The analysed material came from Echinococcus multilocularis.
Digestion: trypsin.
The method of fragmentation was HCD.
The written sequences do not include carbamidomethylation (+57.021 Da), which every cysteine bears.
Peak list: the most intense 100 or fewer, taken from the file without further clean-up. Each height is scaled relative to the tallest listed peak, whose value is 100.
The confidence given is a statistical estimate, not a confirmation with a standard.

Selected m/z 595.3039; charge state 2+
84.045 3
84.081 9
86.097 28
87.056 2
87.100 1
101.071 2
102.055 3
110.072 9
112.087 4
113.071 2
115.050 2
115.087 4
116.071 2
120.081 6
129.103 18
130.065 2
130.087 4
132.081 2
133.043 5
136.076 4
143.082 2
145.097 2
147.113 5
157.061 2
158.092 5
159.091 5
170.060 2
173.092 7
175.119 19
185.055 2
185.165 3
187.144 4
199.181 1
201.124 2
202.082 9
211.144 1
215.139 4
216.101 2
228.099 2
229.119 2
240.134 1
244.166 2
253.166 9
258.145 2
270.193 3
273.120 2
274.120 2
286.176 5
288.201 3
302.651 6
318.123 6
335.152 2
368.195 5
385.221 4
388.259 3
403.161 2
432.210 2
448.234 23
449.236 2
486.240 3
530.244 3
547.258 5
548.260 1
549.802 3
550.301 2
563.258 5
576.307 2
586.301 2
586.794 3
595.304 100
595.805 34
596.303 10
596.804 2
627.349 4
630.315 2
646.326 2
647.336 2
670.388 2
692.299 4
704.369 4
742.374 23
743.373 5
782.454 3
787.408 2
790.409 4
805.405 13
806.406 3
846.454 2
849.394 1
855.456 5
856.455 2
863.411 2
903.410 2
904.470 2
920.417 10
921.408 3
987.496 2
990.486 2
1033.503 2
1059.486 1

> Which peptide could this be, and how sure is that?
LRDIEDLCR
Assignment confidence: high

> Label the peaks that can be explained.
mz,ion
84.045,Imm-E-H2O
86.097,Imm-L/I
87.100,Imm-L/I iso1
102.055,Imm-E
112.087,Imm-R-NH3
133.043,Imm-C(cam)
158.092,y1-NH3
175.119,y1
201.124,internal DI-CO
229.119,internal DI
253.166,b2-NH3
270.193,b2
274.120,internal LC
318.123,y2-NH3
335.152,y2
368.195,b3-NH3
385.221,b3
448.234,y3
449.236,y3 iso1
530.244,y8-NH3^2
563.258,y4
586.301,p-H2O^2
586.794,p-NH3^2
595.304,p^2
595.805,p^2 iso1
596.303,p^2 iso2
596.804,p^2 iso3
627.349,b5
692.299,y5
742.374,b6
743.373,b6 iso1
855.456,b7
856.455,b7 iso1
920.417,y7
1059.486,y8-NH3
Probable second peptide in the scan: SNAESWELQK, charge 2, m/z 596.28; its peaks: y1 147.113, b2 202.082, b3 273.120, y3 388.259, y6 790.409, y8 990.486